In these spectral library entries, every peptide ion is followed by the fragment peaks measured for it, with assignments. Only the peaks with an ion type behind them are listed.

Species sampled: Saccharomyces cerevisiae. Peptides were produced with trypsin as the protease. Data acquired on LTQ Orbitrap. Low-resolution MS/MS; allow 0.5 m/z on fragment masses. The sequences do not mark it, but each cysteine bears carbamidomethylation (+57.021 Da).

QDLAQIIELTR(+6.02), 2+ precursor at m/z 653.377
395.32 3 y3
411.17 6 b4-NH3
524.45 7 y4
637.46 9 y5
644.45 100 precursor-H2O²⁺
750.52 5 y6
765.61 2 b7-NH3
949.62 5 y8
1062.78 4 y9
Certainty: 99%